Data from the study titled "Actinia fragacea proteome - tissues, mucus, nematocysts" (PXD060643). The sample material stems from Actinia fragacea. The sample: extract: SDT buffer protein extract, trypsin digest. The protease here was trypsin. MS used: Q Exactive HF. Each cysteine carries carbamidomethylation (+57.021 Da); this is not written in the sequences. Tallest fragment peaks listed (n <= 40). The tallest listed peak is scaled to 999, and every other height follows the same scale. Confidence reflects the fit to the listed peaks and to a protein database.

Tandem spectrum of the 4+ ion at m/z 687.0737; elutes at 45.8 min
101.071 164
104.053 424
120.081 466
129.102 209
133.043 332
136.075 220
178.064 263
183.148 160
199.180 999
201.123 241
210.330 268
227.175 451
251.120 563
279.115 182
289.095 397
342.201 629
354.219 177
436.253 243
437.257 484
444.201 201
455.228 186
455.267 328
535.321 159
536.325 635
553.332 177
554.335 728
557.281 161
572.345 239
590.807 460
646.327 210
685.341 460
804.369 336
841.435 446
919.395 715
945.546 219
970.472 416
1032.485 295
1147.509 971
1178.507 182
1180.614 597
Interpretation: MFITHSESSTGVCQPLEGVGALCHK - 90%
Molecular formula: C116H185N33O38S3; Theoretical neutral mass: 2744.2720 Da; Mass error: -2.3 ppm; Cleavages seen: 8 of 24; Precursor neutral mass: 2744.266 Da; Stretches of unproven order: M1-F2, I3-G11, V12-Q14, P15-L16, G18-V19, G20-A21, C23-K25
Ions assigned:
101.071 164 Q immonium
104.053 424 M immonium
120.081 466 F immonium
129.102 209 y1-H2O
133.043 332 C(cam) immonium
136.075 220 ?
178.064 263 ?
183.148 160 ?
199.180 999 ?
201.123 241 ?
210.330 268 ?
227.175 451 ?
251.120 563 a2
279.115 182 b2
289.095 397 ?
342.201 629 ?
354.219 177 ?
436.253 243 ?
437.257 484 ?
444.201 201 y3
455.228 186 ?
455.267 328 ?
535.321 159 ?
536.325 635 ?
553.332 177 ?
554.335 728 ?
557.281 161 y4
572.345 239 ?
590.807 460 y11²⁺
646.327 210 y12-NH3²⁺
685.341 460 y6
804.369 336 ?
841.435 446 y8
919.395 715 ?
945.546 219 ?
970.472 416 y9
1032.485 295 ?
1147.509 971 ?
1178.507 182 b11
1180.614 597 y11